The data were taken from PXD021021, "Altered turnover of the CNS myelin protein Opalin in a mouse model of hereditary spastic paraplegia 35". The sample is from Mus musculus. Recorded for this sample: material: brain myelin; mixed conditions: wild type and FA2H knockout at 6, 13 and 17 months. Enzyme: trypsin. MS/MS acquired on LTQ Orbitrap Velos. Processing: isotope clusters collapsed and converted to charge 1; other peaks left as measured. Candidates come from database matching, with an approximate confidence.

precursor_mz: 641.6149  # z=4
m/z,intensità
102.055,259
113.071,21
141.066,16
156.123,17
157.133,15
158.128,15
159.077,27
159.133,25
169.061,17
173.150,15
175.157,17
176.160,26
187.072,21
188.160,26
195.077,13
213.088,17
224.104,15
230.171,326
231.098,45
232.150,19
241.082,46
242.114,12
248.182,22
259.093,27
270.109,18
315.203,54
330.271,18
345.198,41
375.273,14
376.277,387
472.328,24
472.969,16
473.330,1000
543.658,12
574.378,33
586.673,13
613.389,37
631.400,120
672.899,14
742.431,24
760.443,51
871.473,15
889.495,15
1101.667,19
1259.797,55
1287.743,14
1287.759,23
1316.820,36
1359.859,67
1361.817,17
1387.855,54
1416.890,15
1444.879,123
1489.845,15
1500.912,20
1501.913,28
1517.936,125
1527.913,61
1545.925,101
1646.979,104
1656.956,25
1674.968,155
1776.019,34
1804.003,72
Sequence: (tmt)-DK(tmt)K(tmt)AEGAGTEEEGTPK(tmt) 99%
Molecular formula: C99[13C]16H191N23[15N]4O37; Error: -0.3 ppm; Bonds covered: 12 of 15; Source protein: Brain acid soluble protein 1 (Basp1, Q91XV3); Residues: 23-38; Organism: Mus musculus; Neutral mass: 2562.430 Da
Marked peaks: 102.055 (imm E) | 141.066 (int GT-H2O) | 159.077 (int GT) | 169.061 (int EG-H2O) | 187.072 (int EG) | 213.088 (int TE-H2O) | 230.171 (intact tag) | 231.098 (int TE) | 241.082 (int EE-H2O) | 259.093 (int EE) | 345.198 (b_1) | 376.277 (y_1) | 473.330 (y_2) | 574.378 (y_3) | 613.389 (y_4-H2O) | 631.400 (y_4) | 742.431 (y_5-H2O) | 760.443 (y_5) | 871.473 (y_6-H2O) | 1259.797 (b_5) | 1316.820 (b_6) | 1359.859 (a_7) | 1387.855 (b_7) | 1416.890 (a_8) | 1444.879 (b_8) | 1517.936 (a_9) | 1527.913 (b_9-H2O) | 1545.925 (b_9) | 1646.979 (a_10) | 1656.956 (b_10-H2O) | 1674.968 (b_10) | 1776.019 (a_11) | 1804.003 (b_11)